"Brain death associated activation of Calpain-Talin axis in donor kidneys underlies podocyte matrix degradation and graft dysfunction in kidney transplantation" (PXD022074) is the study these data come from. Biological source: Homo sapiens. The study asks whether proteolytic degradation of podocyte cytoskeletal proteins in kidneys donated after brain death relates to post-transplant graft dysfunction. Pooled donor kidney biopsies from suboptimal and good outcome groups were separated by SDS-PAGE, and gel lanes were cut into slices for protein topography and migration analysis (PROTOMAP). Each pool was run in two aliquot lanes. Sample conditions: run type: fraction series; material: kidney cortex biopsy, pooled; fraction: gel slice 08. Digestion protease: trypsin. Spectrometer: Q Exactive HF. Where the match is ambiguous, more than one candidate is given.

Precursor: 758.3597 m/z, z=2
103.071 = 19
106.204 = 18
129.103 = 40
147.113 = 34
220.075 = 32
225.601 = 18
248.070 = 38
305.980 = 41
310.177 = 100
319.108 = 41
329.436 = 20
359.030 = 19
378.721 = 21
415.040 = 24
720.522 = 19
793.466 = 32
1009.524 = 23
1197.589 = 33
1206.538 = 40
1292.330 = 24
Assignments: {"y(1)-H2O+": 129.103, "y(1)+": 147.113, "a(2)+": 220.075, "b(2)+": 248.070, "y(2)+": 310.177, "b(3)+": 319.108, "y(6)+": 793.466, "y(8)+": 1009.524, "b(11)+": 1206.538}
Sequences that fit:
1. C[Carbamidomethyl]SASTTDLRVDYK, probability 0.99
Modifications: carbamidomethylation on C1
Chemical formula: C62H102N18O24S
Calculated mass: 1514.7035 Da
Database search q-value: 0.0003
From protein: F-BAR domain only protein 2 (FCHO2, Q0JRZ9)
Species: Homo sapiens
Precursor neutral mass: 1514.705 Da
Residues whose order the peaks leave open: C1-S2, S4-T5, T6-D7, L8-D11